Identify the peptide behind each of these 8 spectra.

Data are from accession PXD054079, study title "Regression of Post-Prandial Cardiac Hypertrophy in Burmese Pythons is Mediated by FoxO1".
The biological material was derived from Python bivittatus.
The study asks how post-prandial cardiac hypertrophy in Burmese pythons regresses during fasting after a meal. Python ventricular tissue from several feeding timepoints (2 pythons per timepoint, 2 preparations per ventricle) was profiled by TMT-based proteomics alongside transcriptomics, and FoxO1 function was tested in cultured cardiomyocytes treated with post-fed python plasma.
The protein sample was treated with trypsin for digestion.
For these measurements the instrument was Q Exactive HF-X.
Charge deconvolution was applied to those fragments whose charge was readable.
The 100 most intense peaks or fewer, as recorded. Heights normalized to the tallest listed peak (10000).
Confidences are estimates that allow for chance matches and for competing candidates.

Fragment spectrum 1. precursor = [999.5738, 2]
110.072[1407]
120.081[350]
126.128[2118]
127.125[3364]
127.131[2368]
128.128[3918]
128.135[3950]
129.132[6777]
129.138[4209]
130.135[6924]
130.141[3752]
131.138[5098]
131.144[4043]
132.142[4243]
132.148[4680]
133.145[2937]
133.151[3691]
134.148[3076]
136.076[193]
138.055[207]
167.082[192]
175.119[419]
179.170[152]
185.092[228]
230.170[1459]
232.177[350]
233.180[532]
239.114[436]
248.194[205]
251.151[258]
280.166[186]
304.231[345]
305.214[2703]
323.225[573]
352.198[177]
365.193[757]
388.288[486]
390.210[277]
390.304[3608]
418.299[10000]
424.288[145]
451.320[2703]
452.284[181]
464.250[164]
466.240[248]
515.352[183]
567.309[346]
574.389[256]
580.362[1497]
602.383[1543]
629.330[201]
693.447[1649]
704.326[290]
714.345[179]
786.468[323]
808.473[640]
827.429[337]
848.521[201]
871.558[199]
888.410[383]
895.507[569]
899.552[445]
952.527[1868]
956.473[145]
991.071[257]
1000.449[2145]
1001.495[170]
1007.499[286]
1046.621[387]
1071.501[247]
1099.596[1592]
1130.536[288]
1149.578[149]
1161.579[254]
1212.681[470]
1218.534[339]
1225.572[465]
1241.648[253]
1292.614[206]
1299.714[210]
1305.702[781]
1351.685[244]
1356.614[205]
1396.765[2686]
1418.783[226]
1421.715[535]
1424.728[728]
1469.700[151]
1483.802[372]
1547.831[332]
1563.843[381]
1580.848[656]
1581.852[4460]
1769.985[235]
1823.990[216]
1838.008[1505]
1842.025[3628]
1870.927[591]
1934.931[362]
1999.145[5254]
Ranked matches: {"[+304.2071]-LPSPSLFGSDIEK[+304.2071]": "firm, 99%"}
PTMs: a TMTpro tag on the N-terminus and a TMTpro tag on K13 | Precursor error: +0.0 ppm | Bond coverage: 12 of 12 | Source protein: alpha-glucosidase (LOC103065815, A0A9F3W0U2) | Location: 113-125 | Protein's organism: Python bivittatus
Assigned peaks: 120.081 imm F; 126.128 tag reporter; 127.125 tag reporter; 127.131 tag reporter; 128.128 tag reporter; 128.135 tag reporter; 129.132 tag reporter; 129.138 tag reporter; 130.135 tag reporter; 130.141 tag reporter; 131.138 tag reporter; 131.144 tag reporter; 132.142 tag reporter; 132.148 tag reporter; 133.145 tag reporter; 133.151 tag reporter; 134.148 tag reporter; 167.082 internal-PS-H2O; 185.092 internal-PS; 305.214 cleaved tag; 390.304 a(1); 418.299 b(1); 451.320 y(1); 515.352 b(2); 574.389 a(3); 580.362 y(2); 602.383 b(3); 629.330 internal-PSPSLF; 693.447 y(3); 786.468 b(5); 808.473 y(4); 871.558 a(6); 895.507 y(5); 899.552 b(6); 952.527 y(6); 1046.621 b(7); 1099.596 y(7); 1212.681 y(8); 1299.714 y(9); 1305.702 b(10); 1396.765 y(10); 1418.783 b(11); 1483.802 y(11); 1547.831 b(12); 1580.848 y(12)

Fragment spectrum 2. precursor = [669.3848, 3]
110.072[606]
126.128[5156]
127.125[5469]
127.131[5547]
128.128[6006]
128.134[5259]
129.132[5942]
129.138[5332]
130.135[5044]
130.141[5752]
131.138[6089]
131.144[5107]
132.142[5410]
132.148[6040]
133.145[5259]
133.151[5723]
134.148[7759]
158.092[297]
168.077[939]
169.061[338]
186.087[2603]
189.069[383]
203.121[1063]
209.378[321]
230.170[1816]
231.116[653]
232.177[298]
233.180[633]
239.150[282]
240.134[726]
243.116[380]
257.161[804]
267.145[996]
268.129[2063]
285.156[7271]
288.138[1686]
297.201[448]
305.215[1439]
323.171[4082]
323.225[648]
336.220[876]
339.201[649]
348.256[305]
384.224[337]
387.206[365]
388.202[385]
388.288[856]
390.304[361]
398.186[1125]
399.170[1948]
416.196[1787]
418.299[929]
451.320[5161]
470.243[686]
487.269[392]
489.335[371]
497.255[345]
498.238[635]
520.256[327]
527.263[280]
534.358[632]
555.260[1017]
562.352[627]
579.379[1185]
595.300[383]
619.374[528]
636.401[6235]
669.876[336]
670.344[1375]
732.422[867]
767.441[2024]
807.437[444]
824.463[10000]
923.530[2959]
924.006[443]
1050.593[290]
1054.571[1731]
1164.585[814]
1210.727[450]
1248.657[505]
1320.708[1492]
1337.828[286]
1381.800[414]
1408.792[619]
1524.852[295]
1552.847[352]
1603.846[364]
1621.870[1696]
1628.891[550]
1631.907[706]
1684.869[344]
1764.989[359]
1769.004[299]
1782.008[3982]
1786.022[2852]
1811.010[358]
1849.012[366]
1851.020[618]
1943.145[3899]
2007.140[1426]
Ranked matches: {"[+304.2071]-LAQDK[+304.2071]EDM[+15.9949]K[+304.2071]": "good, 90%"}
PTMs: a TMTpro tag on the N-terminus, a TMTpro tag on K5, oxidation on M8 and a TMTpro tag on K9 | Precursor error: -0.5 ppm | Bond coverage: 5 of 8 | Source protein: Golgin subfamily A member 2 (GOLGA2, A0A9F2R2V6) | Location: 716-724 | Protein's organism: Python bivittatus
Assigned peaks: 126.128 tag reporter; 127.125 tag reporter; 127.131 tag reporter; 128.128 tag reporter; 128.134 tag reporter; 129.132 tag reporter; 129.138 tag reporter; 130.135 tag reporter; 130.141 tag reporter; 131.138 tag reporter; 131.144 tag reporter; 132.142 tag reporter; 132.148 tag reporter; 133.145 tag reporter; 133.151 tag reporter; 134.148 tag reporter; 305.215 cleaved tag; 390.304 a(1); 418.299 b(1); 451.320 y(1); 489.335 b(2); 534.358 y(2)-CH4SO; 732.422 b(4); 1210.727 y(5)-CH4SO; 1408.792 b(7); 1524.852 y(8)-CH4SO

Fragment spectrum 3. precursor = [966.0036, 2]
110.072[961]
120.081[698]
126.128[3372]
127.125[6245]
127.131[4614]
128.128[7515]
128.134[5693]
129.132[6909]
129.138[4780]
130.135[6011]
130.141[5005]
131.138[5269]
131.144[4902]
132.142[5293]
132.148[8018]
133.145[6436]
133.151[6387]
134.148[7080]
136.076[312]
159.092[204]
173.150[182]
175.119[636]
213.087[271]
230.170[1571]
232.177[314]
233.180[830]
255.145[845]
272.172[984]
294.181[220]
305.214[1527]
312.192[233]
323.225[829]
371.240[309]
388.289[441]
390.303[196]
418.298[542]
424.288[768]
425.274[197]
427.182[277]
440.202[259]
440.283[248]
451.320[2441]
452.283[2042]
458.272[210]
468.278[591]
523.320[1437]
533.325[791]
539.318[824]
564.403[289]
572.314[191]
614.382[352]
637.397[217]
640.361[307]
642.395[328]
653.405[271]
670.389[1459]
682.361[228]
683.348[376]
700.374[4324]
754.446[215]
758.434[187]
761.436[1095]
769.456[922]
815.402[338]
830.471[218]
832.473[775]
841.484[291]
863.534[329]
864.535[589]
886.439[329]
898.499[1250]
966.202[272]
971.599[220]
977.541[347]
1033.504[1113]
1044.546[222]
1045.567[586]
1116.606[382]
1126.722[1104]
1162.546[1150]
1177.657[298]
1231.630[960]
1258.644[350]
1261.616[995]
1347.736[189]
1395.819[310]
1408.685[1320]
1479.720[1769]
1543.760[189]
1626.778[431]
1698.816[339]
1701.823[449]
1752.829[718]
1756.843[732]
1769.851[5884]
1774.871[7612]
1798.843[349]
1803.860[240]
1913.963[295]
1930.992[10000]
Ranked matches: {"[+304.2071]-FAFVEFADQNSVPR": "firm, 99%"}
PTMs: a TMTpro tag on the N-terminus | Precursor error: +0.9 ppm | Bond coverage: 13 of 13 | Source protein: Splicing regulatory glutamine/lysine-rich protein 1 (SREK1, A0A9F3W0G0) | Location: 223-236 | Protein's organism: Python bivittatus
Assigned peaks: 120.081 imm F; 126.128 tag reporter; 127.125 tag reporter; 127.131 tag reporter; 128.128 tag reporter; 128.134 tag reporter; 129.132 tag reporter; 129.138 tag reporter; 130.135 tag reporter; 130.141 tag reporter; 131.138 tag reporter; 131.144 tag reporter; 132.142 tag reporter; 132.148 tag reporter; 133.145 tag reporter; 133.151 tag reporter; 134.148 tag reporter; 175.119 y(1); 255.145 y(2)-NH3; 272.172 y(2); 305.214 cleaved tag; 371.240 y(3); 424.288 a(1); 452.283 b(1); 458.272 y(4); 523.320 b(2); 572.314 y(5); 642.395 a(3); 670.389 b(3); 682.361 y(6)-H2O; 683.348 y(6)-NH3; 700.374 y(6); 769.456 b(4); 815.402 y(7); 886.439 y(8); 898.499 b(5); 1033.504 y(9); 1045.567 b(6); 1116.606 b(7); 1162.546 y(10); 1231.630 b(8); 1261.616 y(11); 1408.685 y(12); 1479.720 y(13); 1930.992 prec

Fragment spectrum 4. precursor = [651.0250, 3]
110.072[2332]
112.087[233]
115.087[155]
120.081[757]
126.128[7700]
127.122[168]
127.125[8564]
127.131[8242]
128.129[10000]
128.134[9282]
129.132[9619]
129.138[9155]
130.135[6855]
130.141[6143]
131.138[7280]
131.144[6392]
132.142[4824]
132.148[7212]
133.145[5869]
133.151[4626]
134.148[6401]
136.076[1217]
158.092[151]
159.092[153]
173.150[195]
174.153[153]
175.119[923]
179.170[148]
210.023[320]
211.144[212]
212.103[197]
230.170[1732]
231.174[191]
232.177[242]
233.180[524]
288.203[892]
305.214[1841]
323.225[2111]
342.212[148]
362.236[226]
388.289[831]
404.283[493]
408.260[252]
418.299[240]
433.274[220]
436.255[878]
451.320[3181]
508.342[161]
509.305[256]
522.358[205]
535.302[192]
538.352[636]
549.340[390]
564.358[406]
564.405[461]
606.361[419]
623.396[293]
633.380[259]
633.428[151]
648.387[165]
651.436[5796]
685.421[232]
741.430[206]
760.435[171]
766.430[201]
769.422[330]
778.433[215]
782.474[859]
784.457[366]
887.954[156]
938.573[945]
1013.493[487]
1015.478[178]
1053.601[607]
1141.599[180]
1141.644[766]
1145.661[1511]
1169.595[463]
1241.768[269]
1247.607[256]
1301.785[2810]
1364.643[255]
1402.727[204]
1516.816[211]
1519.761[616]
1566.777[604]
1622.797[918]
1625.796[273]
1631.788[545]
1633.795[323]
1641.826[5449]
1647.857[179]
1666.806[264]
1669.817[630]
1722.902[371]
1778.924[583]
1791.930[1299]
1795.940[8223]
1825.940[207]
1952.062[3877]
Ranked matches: {"[+304.2071]-MLGYEDRPFSK[+304.2071]": "firm, 99%"}
PTMs: a TMTpro tag on the N-terminus and a TMTpro tag on K11 | Precursor error: +0.1 ppm | Bond coverage: 10 of 10 | Source protein: ADP-ribosylhydrolase ARH3 (ADPRHL2, A0A9F2RF14) | Location: 154-164 | Protein's organism: Python bivittatus
Assigned peaks: 112.087 imm R-NH3; 120.081 imm F; 126.128 tag reporter; 127.122 tag reporter; 127.125 tag reporter; 127.131 tag reporter; 128.129 tag reporter; 128.134 tag reporter; 129.132 tag reporter; 129.138 tag reporter; 130.135 tag reporter; 130.141 tag reporter; 131.138 tag reporter; 131.144 tag reporter; 132.142 tag reporter; 132.148 tag reporter; 133.145 tag reporter; 133.151 tag reporter; 134.148 tag reporter; 136.076 imm Y; 305.214 cleaved tag; 408.260 a(1); 436.255 b(1); 451.320 y(1); 538.352 y(2); 549.340 b(2); 606.361 b(3); 685.421 y(3); 741.430 a(4); 769.422 b(4); 782.474 y(4); 938.573 y(5); 1013.493 b(6); 1053.601 y(6); 1141.599 a(7); 1169.595 b(7); 1402.727 y(9)

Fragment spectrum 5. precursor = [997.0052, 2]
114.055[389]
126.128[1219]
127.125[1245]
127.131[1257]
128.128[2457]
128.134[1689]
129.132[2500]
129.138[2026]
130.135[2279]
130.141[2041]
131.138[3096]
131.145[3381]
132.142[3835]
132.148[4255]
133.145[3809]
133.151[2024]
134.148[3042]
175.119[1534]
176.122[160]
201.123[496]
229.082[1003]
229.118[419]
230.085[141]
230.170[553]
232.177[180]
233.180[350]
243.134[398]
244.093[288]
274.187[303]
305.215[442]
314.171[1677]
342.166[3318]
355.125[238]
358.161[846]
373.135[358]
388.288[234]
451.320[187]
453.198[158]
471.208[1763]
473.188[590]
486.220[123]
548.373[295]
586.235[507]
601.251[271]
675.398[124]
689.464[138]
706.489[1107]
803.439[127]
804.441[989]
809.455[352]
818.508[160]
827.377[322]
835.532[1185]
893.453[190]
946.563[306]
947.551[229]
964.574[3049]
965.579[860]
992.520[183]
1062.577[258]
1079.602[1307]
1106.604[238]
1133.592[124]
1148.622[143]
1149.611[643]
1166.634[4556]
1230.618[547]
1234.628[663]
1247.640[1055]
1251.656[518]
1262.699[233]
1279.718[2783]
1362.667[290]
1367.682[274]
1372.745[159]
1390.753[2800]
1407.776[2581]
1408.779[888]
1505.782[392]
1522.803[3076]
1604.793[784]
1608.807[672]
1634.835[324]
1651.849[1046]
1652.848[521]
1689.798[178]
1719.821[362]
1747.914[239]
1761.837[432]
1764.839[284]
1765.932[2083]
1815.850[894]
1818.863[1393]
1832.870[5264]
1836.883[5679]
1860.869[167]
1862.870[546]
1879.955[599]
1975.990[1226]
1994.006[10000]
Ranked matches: {"[+42.0106]-ADLEDQLSDEEK[+304.2071]VR": "firm, 99%"}
PTMs: acetylation on the N-terminus and a TMTpro tag on K12 | Precursor error: -0.7 ppm | Bond coverage: 13 of 13 | Source protein: F-actin-capping protein subunit alpha (CAPZA2, A0A9F2R6Q3) | Location: 2-15 | Protein's organism: Python bivittatus
Assigned peaks: 114.055 b(1); 126.128 tag reporter; 127.125 tag reporter; 127.131 tag reporter; 128.128 tag reporter; 128.134 tag reporter; 129.132 tag reporter; 129.138 tag reporter; 130.135 tag reporter; 130.141 tag reporter; 131.138 tag reporter; 131.145 tag reporter; 132.142 tag reporter; 132.148 tag reporter; 133.145 tag reporter; 133.151 tag reporter; 134.148 tag reporter; 175.119 y(1); 176.122 y(1) 13C; 201.123 internal-LS; 229.082 b(2); 229.118 internal-DL; 230.085 b(2) 13C; 243.134 internal-LE; 244.093 internal-DQ; 274.187 y(2); 305.215 cleaved tag; 314.171 a(3); 342.166 b(3); 355.125 internal-EDQ-H2O; 358.161 internal-DLE; 373.135 internal-EDQ; 453.198 b(4)-H2O; 471.208 b(4); 473.188 internal-DLED; 486.220 internal-LEDQ; 586.235 b(5); 689.464 y(3)-NH3; 706.489 y(3); 818.508 y(4)-NH3; 827.377 b(7); 835.532 y(4); 946.563 y(5)-H2O; 947.551 y(5)-NH3; 964.574 y(5); 965.579 y(5) 13C; 1062.577 y(6)-NH3; 1079.602 y(6); 1148.622 y(7)-H2O; 1149.611 y(7)-NH3; 1166.634 y(7); 1262.699 y(8)-NH3; 1279.718 y(8); 1390.753 y(9)-NH3; 1407.776 y(9); 1408.779 y(9) 13C; 1505.782 y(10)-NH3; 1522.803 y(10); 1651.849 y(11); 1652.848 y(11) 13C; 1719.821 b(12); 1747.914 y(12)-NH3; 1879.955 y(13)

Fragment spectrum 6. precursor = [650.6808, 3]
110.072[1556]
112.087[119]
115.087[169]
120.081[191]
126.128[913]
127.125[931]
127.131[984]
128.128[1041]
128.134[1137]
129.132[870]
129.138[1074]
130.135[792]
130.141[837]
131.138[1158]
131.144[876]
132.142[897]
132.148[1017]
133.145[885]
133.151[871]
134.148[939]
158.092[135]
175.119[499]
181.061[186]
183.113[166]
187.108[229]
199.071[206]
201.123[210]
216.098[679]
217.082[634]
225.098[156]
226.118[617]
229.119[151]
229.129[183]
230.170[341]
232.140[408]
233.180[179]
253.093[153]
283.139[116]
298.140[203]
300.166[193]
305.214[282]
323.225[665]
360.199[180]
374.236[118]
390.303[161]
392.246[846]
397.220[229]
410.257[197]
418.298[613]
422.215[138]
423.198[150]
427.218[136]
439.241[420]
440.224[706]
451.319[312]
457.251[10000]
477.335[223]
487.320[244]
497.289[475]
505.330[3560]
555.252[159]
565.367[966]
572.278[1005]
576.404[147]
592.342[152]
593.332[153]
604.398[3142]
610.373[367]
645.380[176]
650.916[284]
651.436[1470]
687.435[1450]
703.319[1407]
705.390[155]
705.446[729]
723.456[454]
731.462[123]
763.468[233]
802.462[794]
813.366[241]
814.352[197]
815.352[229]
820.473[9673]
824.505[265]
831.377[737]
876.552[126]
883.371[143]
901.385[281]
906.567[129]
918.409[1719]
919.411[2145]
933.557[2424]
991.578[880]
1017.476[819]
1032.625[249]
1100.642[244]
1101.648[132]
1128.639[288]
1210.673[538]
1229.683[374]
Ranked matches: {"[+304.2071]-SIVTDLVSQMDPQGR": "firm, 99%"}
PTMs: a TMTpro tag on the N-terminus | Precursor error: -0.4 ppm | Bond coverage: 14 of 14 | Source protein: Dynamin-like GTPase OPA1, mitochondrial (OPA1, A0A9F5N2A1) | Location: 270-284 | Protein's organism: Python bivittatus
Assigned peaks: 112.087 imm R-NH3; 126.128 tag reporter; 127.125 tag reporter; 127.131 tag reporter; 128.128 tag reporter; 128.134 tag reporter; 129.132 tag reporter; 129.138 tag reporter; 130.135 tag reporter; 130.141 tag reporter; 131.138 tag reporter; 131.144 tag reporter; 132.142 tag reporter; 132.148 tag reporter; 133.145 tag reporter; 133.151 tag reporter; 134.148 tag reporter; 158.092 y(1)-NH3; 175.119 y(1); 183.113 internal-VT-H2O; 187.108 internal-VS; 199.071 internal-TD-H2O; 201.123 internal-VT; 216.098 internal-SQ; 217.082 internal-TD; 226.118 internal-PQ; 229.119 internal-DL; 229.129 y(4)^2; 232.140 y(2); 283.139 internal-PQG; 305.214 cleaved tag; 360.199 y(3); 392.246 b(1); 439.241 y(4)-H2O; 440.224 y(4)-NH3; 457.251 y(4); 477.335 a(2); 487.320 b(2)-H2O; 505.330 b(2); 555.252 y(5)-NH3; 572.278 y(5); 576.404 a(3); 604.398 b(3); 687.435 b(4)-H2O; 703.319 y(6); 705.446 b(4); 802.462 b(5)-H2O; 813.366 y(7)-H2O; 814.352 y(7)-NH3; 820.473 b(5); 831.377 y(7); 901.385 y(8)-NH3; 918.409 y(8); 933.557 b(6); 1017.476 y(9); 1032.625 b(7)

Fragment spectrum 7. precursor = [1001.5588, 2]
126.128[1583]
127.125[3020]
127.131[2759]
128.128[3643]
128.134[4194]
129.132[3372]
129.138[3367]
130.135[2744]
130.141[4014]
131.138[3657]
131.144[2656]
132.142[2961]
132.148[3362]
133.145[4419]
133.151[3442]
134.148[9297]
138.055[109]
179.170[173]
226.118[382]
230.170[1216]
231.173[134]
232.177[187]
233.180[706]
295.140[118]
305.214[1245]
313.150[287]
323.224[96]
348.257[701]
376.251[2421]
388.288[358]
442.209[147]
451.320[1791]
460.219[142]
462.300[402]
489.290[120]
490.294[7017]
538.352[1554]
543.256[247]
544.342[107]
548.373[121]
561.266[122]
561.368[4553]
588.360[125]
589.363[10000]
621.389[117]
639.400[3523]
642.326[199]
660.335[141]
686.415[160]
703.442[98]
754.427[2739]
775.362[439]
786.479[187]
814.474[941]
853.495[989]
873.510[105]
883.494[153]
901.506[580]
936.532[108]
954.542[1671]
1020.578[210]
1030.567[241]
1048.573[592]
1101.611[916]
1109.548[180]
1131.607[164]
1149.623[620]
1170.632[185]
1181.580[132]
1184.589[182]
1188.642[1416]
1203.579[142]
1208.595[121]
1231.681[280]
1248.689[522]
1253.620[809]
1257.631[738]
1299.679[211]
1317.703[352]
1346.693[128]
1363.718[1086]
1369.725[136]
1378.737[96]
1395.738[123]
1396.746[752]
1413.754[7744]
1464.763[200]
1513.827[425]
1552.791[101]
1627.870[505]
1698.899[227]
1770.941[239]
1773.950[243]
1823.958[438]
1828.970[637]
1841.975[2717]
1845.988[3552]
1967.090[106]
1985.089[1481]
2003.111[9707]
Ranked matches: {"[+304.2071]-ANVPQSFTVDTSK[+304.2071]": "firm, 99%"}
PTMs: a TMTpro tag on the N-terminus and a TMTpro tag on K13 | Precursor error: +0.1 ppm | Bond coverage: 12 of 12 | Source protein: Filamin-A isoform X1 (FLNA, A0A9F2N943) | Location: 1473-1485 | Protein's organism: Python bivittatus
Assigned peaks: 126.128 tag reporter; 127.125 tag reporter; 127.131 tag reporter; 128.128 tag reporter; 128.134 tag reporter; 129.132 tag reporter; 129.138 tag reporter; 130.135 tag reporter; 130.141 tag reporter; 131.138 tag reporter; 131.144 tag reporter; 132.142 tag reporter; 132.148 tag reporter; 133.145 tag reporter; 133.151 tag reporter; 134.148 tag reporter; 226.118 internal-PQ; 295.140 internal-PQS-H2O; 305.214 cleaved tag; 313.150 internal-PQS; 348.257 a(1); 376.251 b(1); 451.320 y(1); 460.219 internal-PQSF; 462.300 a(2); 490.294 b(2); 538.352 y(2); 561.266 internal-PQSFT; 561.368 a(3); 589.363 b(3); 621.389 y(3)-H2O; 639.400 y(3); 660.335 internal-PQSFTV; 686.415 b(4); 754.427 y(4); 786.479 a(5); 814.474 b(5); 853.495 y(5); 873.510 a(6); 883.494 b(6)-H2O; 901.506 b(6); 936.532 y(6)-H2O; 954.542 y(6); 1020.578 a(7); 1030.567 b(7)-H2O; 1048.573 b(7); 1101.611 y(7); 1131.607 b(8)-H2O; 1149.623 b(8); 1170.632 y(8)-H2O; 1188.642 y(8); 1248.689 b(9); 1299.679 y(9)-NH3; 1346.693 b(10)-NH3; 1363.718 b(10); 1395.738 y(10)-H2O; 1413.754 y(10); 1464.763 b(11)

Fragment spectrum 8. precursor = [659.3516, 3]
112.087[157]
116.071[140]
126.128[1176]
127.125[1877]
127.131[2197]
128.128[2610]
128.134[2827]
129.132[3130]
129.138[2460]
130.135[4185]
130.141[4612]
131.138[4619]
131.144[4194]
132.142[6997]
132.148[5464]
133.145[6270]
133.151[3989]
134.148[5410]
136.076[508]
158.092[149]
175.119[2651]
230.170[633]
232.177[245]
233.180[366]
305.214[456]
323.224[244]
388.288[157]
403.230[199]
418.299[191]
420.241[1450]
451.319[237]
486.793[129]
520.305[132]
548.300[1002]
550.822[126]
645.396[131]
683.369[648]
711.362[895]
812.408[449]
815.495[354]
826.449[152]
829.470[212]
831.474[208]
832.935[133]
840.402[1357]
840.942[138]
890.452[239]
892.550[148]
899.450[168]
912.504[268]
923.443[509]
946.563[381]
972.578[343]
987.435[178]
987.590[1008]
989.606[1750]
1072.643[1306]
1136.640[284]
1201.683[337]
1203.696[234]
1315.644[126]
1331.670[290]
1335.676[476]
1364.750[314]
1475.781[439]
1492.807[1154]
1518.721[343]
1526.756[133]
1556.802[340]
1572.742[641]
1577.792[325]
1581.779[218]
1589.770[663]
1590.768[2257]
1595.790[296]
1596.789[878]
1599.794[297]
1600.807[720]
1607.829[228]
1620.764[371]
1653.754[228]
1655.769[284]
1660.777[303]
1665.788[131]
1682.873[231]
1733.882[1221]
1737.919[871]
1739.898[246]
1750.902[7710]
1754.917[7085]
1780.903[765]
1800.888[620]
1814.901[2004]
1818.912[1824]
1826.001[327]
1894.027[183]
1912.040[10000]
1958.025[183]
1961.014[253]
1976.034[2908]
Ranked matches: {"[+304.2071]-DQYEM[+15.9949]PGK[+304.2071]LDR": "firm, 99%"}
PTMs: a TMTpro tag on the N-terminus, oxidation on M5 and a TMTpro tag on K8 | Precursor error: -0.0 ppm | Bond coverage: 8 of 10 | Source protein: Titin (TTN, A0A9F5I8Y1) | Location: 31302-31312 | Protein's organism: Python bivittatus
Assigned peaks: 112.087 imm R-NH3; 126.128 tag reporter; 127.125 tag reporter; 127.131 tag reporter; 128.128 tag reporter; 128.134 tag reporter; 129.132 tag reporter; 129.138 tag reporter; 130.135 tag reporter; 130.141 tag reporter; 131.138 tag reporter; 131.144 tag reporter; 132.142 tag reporter; 132.148 tag reporter; 133.145 tag reporter; 133.151 tag reporter; 134.148 tag reporter; 136.076 imm Y; 158.092 y(1)-NH3; 175.119 y(1); 305.214 cleaved tag; 403.230 y(3); 420.241 b(1); 486.793 y(6)-NH3^2; 520.305 a(2); 548.300 b(2); 683.369 a(3); 711.362 b(3); 812.408 a(4); 840.402 b(4); 892.550 y(5); 923.443 b(5)-CH4SO; 972.578 y(6)-NH3; 987.435 b(5); 989.606 y(6); 1072.643 y(7)-CH4SO; 1136.640 y(7); 1201.683 y(8)-CH4SO; 1364.750 y(9)-CH4SO; 1492.807 y(10)-CH4SO; 1556.802 y(10); 1737.919 b(10)-CH4SO; 1976.034 prec